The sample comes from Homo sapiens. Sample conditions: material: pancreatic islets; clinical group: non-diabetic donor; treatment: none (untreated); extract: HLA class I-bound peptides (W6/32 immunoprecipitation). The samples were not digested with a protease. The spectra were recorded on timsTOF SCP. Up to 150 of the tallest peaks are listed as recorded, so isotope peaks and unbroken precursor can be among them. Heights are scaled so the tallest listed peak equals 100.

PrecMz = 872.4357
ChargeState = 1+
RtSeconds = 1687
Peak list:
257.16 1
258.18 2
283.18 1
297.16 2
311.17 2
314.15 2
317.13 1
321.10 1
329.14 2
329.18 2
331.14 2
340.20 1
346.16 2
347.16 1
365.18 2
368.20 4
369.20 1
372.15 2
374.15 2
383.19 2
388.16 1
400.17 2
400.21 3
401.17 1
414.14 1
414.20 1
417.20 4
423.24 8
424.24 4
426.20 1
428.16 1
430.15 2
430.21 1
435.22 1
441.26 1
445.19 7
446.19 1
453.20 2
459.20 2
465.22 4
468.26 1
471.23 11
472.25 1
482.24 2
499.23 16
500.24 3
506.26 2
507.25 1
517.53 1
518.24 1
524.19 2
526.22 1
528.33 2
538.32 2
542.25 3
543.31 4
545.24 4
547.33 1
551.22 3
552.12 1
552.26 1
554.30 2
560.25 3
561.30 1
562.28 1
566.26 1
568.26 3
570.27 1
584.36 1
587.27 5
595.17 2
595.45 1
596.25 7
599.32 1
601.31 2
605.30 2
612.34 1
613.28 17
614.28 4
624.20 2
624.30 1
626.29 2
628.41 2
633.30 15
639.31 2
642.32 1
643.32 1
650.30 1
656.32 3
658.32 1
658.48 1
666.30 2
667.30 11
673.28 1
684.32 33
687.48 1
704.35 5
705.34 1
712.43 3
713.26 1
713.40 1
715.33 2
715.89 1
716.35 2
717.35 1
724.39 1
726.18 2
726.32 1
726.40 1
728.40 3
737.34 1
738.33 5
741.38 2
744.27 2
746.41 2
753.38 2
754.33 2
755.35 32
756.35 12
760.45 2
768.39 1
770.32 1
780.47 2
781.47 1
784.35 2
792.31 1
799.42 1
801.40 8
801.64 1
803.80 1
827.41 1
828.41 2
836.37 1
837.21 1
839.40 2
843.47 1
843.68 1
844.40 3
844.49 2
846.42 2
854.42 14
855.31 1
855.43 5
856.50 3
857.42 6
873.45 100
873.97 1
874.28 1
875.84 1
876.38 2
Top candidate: APAAGMNAAV, very strong
PTMs: none
Formula: C36H61N11O12S
Mass error: +7.1 ppm
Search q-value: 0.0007
Residues the ladder does not order: G5-M6
What each peak is: a(4) at 283.18; internal PAAG at 297.16; b(4) at 311.17; internal MNA at 317.13; internal AAGM at 331.14; internal AGMN at 374.15; internal MNAA at 388.16; b(6) at 499.23; b(6)+i at 500.24; y(6)-NH3 at 545.24; b(7)-NH3 at 596.25; b(7) at 613.28; b(7)+i at 614.28; y(7) at 633.30; a(8) at 656.32; b(8)-H2O at 666.30; b(8) at 684.32; y(8) at 704.35; b(9)-H2O at 737.34; b(9)-NH3 at 738.33; b(9) at 755.35; b(9)+i at 756.35; y(9) at 801.40; p-H2O at 854.42; p-H2O+i at 855.43